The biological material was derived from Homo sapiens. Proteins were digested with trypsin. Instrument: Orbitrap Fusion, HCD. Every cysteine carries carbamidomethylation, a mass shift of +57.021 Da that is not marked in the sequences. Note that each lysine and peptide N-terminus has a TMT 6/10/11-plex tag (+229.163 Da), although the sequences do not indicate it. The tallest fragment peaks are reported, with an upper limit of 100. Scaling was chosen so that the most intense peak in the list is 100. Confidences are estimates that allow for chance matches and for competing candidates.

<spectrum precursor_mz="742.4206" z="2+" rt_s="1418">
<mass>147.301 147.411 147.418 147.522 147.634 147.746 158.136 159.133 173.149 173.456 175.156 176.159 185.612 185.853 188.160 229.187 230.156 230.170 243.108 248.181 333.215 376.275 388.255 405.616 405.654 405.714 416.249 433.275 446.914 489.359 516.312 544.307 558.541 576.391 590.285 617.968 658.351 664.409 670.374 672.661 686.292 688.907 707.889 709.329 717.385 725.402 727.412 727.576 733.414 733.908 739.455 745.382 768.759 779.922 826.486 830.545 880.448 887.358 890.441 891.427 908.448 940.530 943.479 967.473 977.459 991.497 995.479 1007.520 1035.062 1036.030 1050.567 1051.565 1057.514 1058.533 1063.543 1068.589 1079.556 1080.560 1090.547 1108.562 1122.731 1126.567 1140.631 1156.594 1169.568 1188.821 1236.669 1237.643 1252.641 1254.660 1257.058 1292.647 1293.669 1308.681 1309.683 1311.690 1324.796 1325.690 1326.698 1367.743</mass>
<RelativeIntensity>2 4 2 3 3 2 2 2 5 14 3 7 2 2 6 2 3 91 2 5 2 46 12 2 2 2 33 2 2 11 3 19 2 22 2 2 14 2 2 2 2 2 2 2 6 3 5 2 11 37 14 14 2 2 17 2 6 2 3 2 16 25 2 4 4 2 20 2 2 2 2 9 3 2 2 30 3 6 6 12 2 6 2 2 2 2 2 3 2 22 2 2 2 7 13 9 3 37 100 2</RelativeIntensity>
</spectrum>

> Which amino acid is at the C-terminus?
Lysine, K.

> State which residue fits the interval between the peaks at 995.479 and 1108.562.
The observed gap, 113.083, agrees with the residue mass of leucine or isoleucine (L/I), 113.084.

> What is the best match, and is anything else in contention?
WQNSYSIK
Certainty: 0.99
Not ruled out: none in contention

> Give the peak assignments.
230.170 cleaved tag
376.275 y1
733.908 prec-NH3 2+
416.249 b1
1068.589 y7
940.530 y6
576.391 y3
995.479 b6
544.307 b2
826.486 y5
908.448 b5
745.382 b4
739.455 y4
658.351 b3
388.255 a1
1108.562 b7
489.359 y2
733.414 prec-H2O 2+
1051.565 y7-NH3
717.385 a4
1090.547 b7-H2O
1080.560 a7
880.448 a5
977.459 b6-H2O
516.312 a2
890.441 b5-H2O
243.108 int. QN
891.427 b5-NH3

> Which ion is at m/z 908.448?
The annotation at m/z 908.448 is b5, which stands for the first 5 residues (WQNSY), charge 1+.